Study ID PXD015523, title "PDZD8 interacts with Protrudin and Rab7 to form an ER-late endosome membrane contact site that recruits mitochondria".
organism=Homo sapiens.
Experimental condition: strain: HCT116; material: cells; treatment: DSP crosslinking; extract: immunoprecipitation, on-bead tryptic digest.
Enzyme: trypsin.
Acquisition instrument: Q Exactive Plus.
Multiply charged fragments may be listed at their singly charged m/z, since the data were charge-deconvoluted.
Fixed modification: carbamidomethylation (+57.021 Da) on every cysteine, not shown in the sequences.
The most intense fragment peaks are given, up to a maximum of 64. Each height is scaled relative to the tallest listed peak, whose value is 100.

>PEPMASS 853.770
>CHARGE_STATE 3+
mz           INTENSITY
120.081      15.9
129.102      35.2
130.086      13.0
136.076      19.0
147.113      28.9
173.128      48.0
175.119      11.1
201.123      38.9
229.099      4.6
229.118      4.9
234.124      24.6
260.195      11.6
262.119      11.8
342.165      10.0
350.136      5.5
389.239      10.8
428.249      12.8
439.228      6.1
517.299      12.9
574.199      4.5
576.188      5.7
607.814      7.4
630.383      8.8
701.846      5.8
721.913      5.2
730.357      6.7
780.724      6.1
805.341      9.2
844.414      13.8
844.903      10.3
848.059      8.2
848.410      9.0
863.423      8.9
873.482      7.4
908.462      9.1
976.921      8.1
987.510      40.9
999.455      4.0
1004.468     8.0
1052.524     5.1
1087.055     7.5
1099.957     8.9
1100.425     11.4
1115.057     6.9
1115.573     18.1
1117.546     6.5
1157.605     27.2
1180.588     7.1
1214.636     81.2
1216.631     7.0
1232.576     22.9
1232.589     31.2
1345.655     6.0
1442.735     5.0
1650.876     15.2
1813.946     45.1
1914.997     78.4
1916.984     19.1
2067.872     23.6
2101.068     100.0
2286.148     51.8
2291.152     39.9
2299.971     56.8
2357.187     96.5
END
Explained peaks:
147.113 → y1+
260.195 → y2+
389.239 → y3+
517.299 → y4+
630.383 → y5+
987.510 → y8+
1157.605 → y10+
1214.636 → y11+
607.814 → y11++
1442.735 → y13+
229.118 → b2+
428.249 → b4+
1117.546 → b10+
1232.576 → b11+
1345.655 → b12+
701.846 → b13++
730.357 → b14++
844.414 → b16++
129.102 → y1-H2O+
130.086 → y1-NH3+
201.123 → a2+
350.136 → internal YAD
136.076 → Imm-Y
Best match: VEKAPQETYADIGGLDNQIQEIK (very strong, 99%)
Mods: none
Molecular formula: C111H179N29O40
Monoisotopic mass: 2558.2864 Da
Matched intensity: 33%
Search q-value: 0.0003
Protein match: 26S proteasome regulatory subunit 4 (PSMC1, P62191)
Position in protein: 176-198
Organism: Homo sapiens
Residues the ladder does not order: V1-E2, K3-A4, P5-A10, N17-Q18